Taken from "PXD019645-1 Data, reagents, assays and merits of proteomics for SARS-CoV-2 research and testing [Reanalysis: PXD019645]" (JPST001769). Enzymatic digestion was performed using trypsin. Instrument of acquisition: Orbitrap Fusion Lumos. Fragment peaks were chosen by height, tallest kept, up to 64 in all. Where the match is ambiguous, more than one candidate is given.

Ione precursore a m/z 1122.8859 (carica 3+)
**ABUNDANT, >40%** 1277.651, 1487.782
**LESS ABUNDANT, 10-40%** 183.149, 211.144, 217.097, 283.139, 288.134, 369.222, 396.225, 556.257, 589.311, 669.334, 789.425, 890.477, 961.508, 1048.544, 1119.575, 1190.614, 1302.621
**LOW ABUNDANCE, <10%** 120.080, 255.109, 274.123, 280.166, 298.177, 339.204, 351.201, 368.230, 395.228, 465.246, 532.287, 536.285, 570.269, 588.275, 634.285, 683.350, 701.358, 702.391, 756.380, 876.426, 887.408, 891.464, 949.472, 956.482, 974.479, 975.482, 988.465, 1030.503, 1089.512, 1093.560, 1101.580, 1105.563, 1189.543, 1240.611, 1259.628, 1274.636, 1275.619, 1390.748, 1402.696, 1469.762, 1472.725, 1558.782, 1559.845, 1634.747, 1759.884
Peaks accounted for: 395.228 = y3+ +FTK, 532.287 = y4+ +H, 589.311 = y5+ +G, 702.391 = y6+ +L, 789.425 = y7+ +S, 890.477 = y8+ +T, 961.508 = y9+ +A, 1048.544 = y10+ +S, 1119.575 = y11+ +A, 1190.614 = y12+ +A, 1277.651 = y13+ +S, 1487.782 = y15+ +PI, 1759.884 = y19+, 588.275 = b6+, 701.358 = b7+ +L, 974.479 = b9+ +C(+57.02)I, 1259.628 = y13-H2O+, 1469.762 = y15-H2O+, 217.097 = b2-H2O+, 288.134 = b3-H2O+, 570.269 = b6-H2O+, 683.350 = b7-H2O+, 183.149 = int PI-CO, 211.144 = int PI, 274.123 = int LC(+57.02), 280.166 = int PIS-H2O, 283.139 = int PGQ, 298.177 = int PIS, 396.225 = int PGQL, 556.257 = int PGQLC(+57.02), 669.334 = int PGQLC(+57.02)I, 120.080 = immonium F, 975.482 = b9+ M+1
Proposed peptides:
1) FSAPGQLC(+57.02)ISMTSNLGGSAPISAASATSLGHFTK, firm
Chemical formula: C145H232N40O48S2
Error: -0.8 ppm
Intensity explained: 75%
Cleavages seen: 16 of 33
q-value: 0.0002
Neutral mass: 3365.636 Da
Order not fixed by the main ion series: F1-Q6, C8-I9, S10-L15, G16-A19, P20-I21, F32-K34